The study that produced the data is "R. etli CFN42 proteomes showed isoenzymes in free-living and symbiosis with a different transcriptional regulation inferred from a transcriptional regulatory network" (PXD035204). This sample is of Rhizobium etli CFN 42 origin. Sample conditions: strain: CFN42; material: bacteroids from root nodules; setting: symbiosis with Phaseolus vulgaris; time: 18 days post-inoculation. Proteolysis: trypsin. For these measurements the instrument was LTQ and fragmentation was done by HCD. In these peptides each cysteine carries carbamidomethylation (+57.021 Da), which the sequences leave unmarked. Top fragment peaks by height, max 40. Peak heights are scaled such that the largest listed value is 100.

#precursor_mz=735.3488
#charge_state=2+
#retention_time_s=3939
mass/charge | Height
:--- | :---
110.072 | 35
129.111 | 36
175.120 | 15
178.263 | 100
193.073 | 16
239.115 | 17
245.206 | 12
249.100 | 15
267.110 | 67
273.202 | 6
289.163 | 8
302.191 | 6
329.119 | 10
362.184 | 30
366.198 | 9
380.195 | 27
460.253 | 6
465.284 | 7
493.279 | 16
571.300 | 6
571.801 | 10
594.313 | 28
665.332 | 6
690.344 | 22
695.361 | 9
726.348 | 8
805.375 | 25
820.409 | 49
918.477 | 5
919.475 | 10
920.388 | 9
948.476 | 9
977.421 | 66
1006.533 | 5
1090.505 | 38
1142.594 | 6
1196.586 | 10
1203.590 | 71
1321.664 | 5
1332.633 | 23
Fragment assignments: 110.072 = imm. H | 175.120 = y1 | 239.115 = a2 | 249.100 = b2-H2O | 267.110 = b2 | 362.184 = b3-H2O | 380.195 = b3 | 460.253 = y4 | 465.284 = a4 | 493.279 = b4 | 665.332 = b6 | 690.344 = y6 | 726.348 = precursor-H2O^2 | 805.375 = y7 | 977.421 = y9 | 1090.505 = y10 | 1203.590 = y11 | 1332.633 = y12
Sequence: HELIGN(+0.98)DTEVGER (near certain)
Calculated monoisotopic mass: 1468.6794 Da | Error: +2.5 ppm | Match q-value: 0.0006 | Protein: Probable two-component response regulator protein (RHE_CH03010, Q2K5V9) | Species: Rhizobium etli | Stretches of unproven order: G5-N6, T8-E9, V10-E12